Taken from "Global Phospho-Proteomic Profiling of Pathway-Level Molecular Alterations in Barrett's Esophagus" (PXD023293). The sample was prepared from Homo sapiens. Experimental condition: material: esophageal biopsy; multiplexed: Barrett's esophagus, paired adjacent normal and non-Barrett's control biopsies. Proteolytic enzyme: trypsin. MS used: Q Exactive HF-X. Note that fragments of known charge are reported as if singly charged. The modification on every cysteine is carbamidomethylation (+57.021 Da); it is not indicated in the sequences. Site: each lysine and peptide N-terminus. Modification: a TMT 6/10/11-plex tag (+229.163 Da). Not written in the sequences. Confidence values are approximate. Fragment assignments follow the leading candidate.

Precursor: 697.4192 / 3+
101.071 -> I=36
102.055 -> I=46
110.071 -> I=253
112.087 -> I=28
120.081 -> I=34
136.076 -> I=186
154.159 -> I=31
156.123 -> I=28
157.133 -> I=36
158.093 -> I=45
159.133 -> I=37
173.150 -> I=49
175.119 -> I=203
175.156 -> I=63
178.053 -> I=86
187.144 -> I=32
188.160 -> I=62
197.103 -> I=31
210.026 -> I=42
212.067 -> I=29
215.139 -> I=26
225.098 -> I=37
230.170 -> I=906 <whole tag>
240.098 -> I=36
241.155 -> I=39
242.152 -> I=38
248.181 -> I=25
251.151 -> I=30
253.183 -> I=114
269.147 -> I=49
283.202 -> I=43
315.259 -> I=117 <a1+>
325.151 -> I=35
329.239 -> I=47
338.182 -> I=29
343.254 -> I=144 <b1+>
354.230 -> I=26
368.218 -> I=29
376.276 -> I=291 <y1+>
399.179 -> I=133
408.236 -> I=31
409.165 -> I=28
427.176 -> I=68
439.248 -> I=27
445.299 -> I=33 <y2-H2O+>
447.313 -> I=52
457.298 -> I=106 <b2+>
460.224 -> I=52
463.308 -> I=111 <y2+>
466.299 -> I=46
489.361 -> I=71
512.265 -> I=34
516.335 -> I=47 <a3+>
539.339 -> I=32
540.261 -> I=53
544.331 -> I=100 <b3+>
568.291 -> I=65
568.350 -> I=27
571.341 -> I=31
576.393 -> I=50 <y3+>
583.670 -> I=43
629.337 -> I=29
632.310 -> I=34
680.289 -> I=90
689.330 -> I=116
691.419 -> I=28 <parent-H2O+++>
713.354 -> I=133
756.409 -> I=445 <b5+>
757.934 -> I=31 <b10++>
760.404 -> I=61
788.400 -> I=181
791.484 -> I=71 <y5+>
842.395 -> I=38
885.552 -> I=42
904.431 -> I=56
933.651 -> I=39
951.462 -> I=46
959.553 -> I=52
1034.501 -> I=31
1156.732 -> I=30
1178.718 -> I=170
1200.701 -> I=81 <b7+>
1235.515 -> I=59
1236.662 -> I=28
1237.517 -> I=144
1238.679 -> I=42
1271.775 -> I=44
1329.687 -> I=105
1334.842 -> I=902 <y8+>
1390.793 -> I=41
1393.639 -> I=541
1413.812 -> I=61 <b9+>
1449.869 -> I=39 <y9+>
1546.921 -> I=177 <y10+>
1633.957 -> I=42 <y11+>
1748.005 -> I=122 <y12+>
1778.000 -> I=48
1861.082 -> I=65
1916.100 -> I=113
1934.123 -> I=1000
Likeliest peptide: INSPN[Deamidated]SKVNTLSK
Reliability: 99%
Elemental formula: C83[13C]12H163N20[15N]3O28
Bond coverage: 11 of 12
Protein match: Trifunctional enzyme subunit alpha, mitochondrial (HADHA, P40939)
Protein positions: 54-66
Taxon: Homo sapiens
Order taken from the database: S6-K7